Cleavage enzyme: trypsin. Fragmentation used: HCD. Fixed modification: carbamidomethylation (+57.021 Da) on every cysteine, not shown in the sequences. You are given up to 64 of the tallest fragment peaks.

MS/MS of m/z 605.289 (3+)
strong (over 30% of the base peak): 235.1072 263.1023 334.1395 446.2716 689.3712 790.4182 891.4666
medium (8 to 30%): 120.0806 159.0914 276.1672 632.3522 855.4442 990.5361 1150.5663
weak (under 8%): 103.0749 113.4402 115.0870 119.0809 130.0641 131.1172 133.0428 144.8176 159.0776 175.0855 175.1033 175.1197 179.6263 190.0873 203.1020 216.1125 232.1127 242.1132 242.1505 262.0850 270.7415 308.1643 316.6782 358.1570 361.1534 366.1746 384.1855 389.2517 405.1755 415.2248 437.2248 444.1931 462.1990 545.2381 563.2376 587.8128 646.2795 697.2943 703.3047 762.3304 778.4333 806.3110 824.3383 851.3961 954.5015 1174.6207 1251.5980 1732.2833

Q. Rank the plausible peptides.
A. DFAAGTTCVTTGWGLTR
Confidence in the match: secure
Other possibilities: none found

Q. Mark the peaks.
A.
ion	m/z
F immonium	120.0806
C(cam) immonium	133.0428
internal GT	159.0776
W immonium	159.0914
y(1)	175.1197
internal TT	203.1020
a(2)	235.1072
internal TC	262.0850
b(2)	263.1023
y(2)	276.1672
y(5)-NH3++	308.1643
y(5)++	316.6782
b(3)	334.1395
internal TCV	361.1534
y(3)	389.2517
b(4)	405.1755
y(8)-H2O++	437.2248
b(5)-H2O	444.1931
y(4)	446.2716
b(5)	462.1990
b(6)-H2O	545.2381
b(6)	563.2376
y(5)	632.3522
b(7)-H2O	646.2795
y(6)	689.3712
y(7)	790.4182
b(8)-H2O	806.3110
y(8)	891.4666
y(9)	990.5361
y(10)	1150.5663
y(11)	1251.5980

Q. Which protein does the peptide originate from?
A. Chymotrypsinogen A (P00766, Bos taurus), residues 129 to 145 (other genes whose proteins hold it: 1).